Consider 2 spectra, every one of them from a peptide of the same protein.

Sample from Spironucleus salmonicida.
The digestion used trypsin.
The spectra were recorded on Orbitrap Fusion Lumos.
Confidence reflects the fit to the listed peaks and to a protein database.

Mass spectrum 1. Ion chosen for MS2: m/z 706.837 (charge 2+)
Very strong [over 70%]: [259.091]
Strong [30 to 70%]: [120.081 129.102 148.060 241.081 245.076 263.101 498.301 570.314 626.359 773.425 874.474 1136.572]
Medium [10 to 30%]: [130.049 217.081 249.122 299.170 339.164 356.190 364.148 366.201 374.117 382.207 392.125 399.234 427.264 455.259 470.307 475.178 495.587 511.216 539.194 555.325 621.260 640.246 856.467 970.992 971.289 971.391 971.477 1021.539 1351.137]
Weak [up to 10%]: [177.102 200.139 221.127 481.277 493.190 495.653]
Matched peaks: 120.08 -> imm(F) | 130.05 -> y1-18 | 148.06 -> y1 | 200.14 -> b2 | 217.08 -> int DE-28 | 221.13 -> int FT-28 | 245.08 -> int DE | 249.12 -> int FT | 259.09 -> y2-18 | 263.10 -> int FD | 299.17 -> int AQV | 356.19 -> int AQVG | 364.15 -> int TFD | 374.12 -> y3-18 | 382.21 -> b4-17 | 392.13 -> y3 | 399.23 -> b4 | 427.26 -> int KAQV | 470.31 -> a5 | 481.28 -> b5-17 | 493.19 -> int TFDE | 498.30 -> b5 | 511.22 -> int FTFD | 539.19 -> y4 | 555.33 -> b6 | 626.36 -> b7 | 640.25 -> y5 | 773.43 -> b8 | 856.47 -> b9-18 | 874.47 -> b9 | 1021.54 -> b10 | 1136.57 -> b11
Proposed peptide: AKAQVGAFTFDEE
Match probability: 0.99
Alternatives: none

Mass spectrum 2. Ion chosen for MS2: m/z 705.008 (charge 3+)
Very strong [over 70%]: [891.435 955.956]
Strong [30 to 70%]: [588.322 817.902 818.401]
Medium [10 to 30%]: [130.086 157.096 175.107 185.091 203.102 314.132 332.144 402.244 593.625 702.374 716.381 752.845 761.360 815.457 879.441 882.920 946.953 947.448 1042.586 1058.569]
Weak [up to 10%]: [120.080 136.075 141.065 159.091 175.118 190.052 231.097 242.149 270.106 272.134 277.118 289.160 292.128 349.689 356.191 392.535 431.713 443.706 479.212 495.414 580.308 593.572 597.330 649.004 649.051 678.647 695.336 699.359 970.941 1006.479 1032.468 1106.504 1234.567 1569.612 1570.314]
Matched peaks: 120.08 -> imm(F) | 136.08 -> imm(Y) | 159.09 -> imm(W) | 175.11 -> a2 | 175.12 -> y1 | 185.09 -> b2-18 | 203.10 -> b2 | 231.10 -> int TE | 272.13 -> y2-17 | 277.12 -> int EF | 289.16 -> y2 | 292.13 -> int QY | 314.13 -> b3-18 | 332.14 -> b3 | 402.24 -> y3 | 431.71 -> y6-17^2 | 479.21 -> b4 | 588.32 -> y4 | 695.34 -> y10-17^2 | 699.36 -> y5-17 | 716.38 -> y5 | 752.85 -> y11-17^2 | 761.36 -> y11^2 | 817.90 -> y12^2 | 879.44 -> y6 | 882.92 -> y13-17^2 | 891.44 -> y13^2 | 946.95 -> y14-18^2 | 947.45 -> y14-17^2 | 955.96 -> y14^2 | 1006.48 -> y15^2 | 1106.50 -> b9 | 1234.57 -> b10
Proposed peptide: TTEFLDRNEQYQWINR
Match probability: 0.99
Alternatives: none

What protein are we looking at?
glutamate--tRNA ligase (SS50377_11077, V6LYG6).

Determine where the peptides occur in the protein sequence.
TTEFLDRNEQYQWINR (360-375), AKAQVGAFTFDEE (649-661).

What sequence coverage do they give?
29 of 661 residues; coverage 4%.